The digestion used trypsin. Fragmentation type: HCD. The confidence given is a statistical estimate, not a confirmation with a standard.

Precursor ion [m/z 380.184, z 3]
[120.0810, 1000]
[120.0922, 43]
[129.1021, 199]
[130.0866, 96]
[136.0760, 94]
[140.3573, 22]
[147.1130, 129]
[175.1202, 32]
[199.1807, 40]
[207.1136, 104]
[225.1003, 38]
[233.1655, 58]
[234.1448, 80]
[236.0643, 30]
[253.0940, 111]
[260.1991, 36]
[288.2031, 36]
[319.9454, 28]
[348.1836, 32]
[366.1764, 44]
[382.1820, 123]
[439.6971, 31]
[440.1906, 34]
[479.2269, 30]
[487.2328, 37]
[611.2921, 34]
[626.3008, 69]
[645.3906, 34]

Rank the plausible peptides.
FIDHFMNSK
Probability correct: 99%

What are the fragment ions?
y1 147.1130, y2 234.1448, y3 348.1836, y4 479.2269, y5 626.3008, y6++ 382.1820, y7++ 439.6971, y1-H2O 129.1021, y1-NH3 130.0866, y8-H2O++ 487.2328, a2 233.1655, internal DH-CO 225.1003, internal DH 253.0940, internal IDH 366.1764, immonium F 120.0810

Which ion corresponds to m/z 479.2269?
m/z 479.2269 represents y4, namely the last 4 residues (MNSK), charge 1+.